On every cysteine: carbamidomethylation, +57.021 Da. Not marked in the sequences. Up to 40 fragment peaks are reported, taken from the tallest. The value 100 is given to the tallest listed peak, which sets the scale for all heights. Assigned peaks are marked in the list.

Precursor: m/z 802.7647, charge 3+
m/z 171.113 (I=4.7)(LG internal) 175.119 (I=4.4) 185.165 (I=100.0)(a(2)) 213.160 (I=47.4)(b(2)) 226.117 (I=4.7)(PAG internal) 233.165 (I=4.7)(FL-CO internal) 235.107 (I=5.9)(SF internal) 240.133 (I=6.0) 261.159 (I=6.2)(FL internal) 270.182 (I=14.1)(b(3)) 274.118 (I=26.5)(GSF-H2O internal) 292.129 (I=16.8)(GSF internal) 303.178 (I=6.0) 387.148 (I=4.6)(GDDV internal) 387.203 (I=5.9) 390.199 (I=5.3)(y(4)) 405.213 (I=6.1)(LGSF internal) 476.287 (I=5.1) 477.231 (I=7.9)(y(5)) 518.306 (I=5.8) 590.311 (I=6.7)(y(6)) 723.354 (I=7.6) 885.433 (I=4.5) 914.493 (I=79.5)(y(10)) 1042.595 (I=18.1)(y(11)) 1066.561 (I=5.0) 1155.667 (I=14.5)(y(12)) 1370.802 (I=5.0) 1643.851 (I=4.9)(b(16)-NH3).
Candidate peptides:
- VLGSFLFTGDDVLKPAGVLSGGEK (90%)
Theoretical neutral mass: 2405.2842 Da | Precursor error: -5.0 ppm | Intensity explained: 87% | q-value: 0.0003

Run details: The sample material stems from Microbacterium sp. The sample: strain: HG3. The protease used was trypsin. The mass spectrometer used for acquisition was Q Exactive HF.